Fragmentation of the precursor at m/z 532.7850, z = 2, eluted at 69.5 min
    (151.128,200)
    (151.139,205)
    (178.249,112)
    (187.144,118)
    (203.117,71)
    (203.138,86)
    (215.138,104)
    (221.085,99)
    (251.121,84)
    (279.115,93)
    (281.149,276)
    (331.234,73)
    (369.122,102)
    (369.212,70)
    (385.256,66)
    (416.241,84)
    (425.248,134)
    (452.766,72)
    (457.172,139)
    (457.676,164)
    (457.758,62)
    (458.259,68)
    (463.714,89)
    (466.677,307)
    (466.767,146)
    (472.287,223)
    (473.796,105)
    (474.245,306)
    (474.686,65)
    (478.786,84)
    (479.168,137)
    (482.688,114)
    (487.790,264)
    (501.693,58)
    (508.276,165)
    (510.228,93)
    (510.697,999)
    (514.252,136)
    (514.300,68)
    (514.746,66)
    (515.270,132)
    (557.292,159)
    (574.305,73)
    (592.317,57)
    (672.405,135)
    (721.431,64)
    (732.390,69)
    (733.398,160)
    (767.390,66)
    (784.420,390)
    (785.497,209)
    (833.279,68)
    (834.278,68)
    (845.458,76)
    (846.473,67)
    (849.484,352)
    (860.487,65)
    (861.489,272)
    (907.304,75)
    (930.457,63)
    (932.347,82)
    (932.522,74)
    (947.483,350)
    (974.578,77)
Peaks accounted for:
| m/z | ion |
|---|---|
| 281.149 | y2 +YV |
| 508.276 | y4 +NI |
| 557.292 | b5 |
| 784.420 | b7 +NI |
| 947.483 | b8 +Y |
| 767.390 | b7-NH3 |
| 930.457 | b8-NH3 |
Shortlist:
#1 SLLENNIYV, probability 90%
PTMs: none; Calculated monoisotopic mass: 1063.5550 Da; Protein's organism: Homo sapiens; Order taken from the database: S1-N5, N6-I7

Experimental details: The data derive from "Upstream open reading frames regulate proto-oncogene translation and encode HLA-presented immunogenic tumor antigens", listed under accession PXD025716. Sample from Homo sapiens. Sample details: material: CD34-enriched hematopoietic progenitor cells from mobilized blood; clinical group: benign (no hematological malignancy); extract: HLA class I peptides (W6/32 immunoaffinity); method: nano-LC-MS/MS, Orbitrap Fusion Lumos, CID, positive. No protease digestion was performed before the peptides were measured. Frag. method: CID.